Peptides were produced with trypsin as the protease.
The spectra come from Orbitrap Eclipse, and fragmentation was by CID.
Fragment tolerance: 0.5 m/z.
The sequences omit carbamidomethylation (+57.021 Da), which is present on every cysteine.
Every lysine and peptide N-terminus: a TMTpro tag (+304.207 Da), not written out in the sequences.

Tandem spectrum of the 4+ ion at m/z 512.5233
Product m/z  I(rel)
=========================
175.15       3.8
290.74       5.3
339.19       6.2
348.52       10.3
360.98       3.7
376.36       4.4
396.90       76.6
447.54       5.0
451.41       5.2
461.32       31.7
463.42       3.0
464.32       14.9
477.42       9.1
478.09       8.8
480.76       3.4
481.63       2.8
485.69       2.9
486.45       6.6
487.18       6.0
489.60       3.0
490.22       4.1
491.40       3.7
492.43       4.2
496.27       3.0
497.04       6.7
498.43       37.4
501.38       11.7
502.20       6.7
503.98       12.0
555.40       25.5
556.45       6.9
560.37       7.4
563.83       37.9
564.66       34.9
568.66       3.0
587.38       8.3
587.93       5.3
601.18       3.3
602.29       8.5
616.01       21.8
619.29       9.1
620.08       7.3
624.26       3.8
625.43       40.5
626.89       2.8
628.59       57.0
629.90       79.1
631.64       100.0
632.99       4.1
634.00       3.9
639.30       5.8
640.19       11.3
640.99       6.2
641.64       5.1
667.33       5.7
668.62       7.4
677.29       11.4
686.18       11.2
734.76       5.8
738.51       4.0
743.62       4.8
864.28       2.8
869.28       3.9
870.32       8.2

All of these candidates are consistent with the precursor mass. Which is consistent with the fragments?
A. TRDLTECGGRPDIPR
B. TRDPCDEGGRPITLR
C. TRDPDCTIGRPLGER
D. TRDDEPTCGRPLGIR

D
Number of matched b and y ions: 9 for A, 11 for B, 10 for C and 20 for D.

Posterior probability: 99%
Peaks accounted for:
- 175.15: y1
- 396.90: b4^2
- 461.32: b5^2
- 498.43: b10^3
- 555.40: y5
- 556.45: y5 iso1
- 560.37: b7^2
- 563.83: y10^2
- 587.38: b13^3
- 619.29: y11-18^2 or b14-18^3
- 625.43: b14^3
- 628.59: y11^2
- 640.19: b8^2
- 686.18: y12^2